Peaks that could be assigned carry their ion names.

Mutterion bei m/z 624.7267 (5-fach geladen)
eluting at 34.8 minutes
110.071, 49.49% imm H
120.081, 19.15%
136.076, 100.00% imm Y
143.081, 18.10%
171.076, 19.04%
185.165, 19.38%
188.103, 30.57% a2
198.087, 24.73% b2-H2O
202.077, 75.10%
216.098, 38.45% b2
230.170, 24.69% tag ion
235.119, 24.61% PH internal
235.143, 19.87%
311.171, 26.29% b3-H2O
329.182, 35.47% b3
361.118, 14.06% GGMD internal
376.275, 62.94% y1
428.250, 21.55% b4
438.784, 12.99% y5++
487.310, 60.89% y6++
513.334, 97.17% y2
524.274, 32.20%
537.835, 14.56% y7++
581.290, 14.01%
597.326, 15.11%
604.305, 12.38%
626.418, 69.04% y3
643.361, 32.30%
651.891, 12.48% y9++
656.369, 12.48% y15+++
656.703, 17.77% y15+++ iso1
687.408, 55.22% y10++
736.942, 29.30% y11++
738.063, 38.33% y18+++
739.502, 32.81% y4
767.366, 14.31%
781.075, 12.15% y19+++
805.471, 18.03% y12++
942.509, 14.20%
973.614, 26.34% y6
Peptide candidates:
* NTIVYSTEGGMDIEHVAEVTPHLIHK[+229.1629] (prob. 0.99)
Modifications: a TMT 6/10/11-plex tag on K26
Formula: C135[13C]4H220N35[15N]O43S
Bonds covered: 17 of 25
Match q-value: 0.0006

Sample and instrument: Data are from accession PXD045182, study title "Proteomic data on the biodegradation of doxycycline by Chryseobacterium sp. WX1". organism=Chryseobacterium sp. P567. Proteolytic enzyme: trypsin. Instrument: Orbitrap Exploris 480; fragmentation: HCD.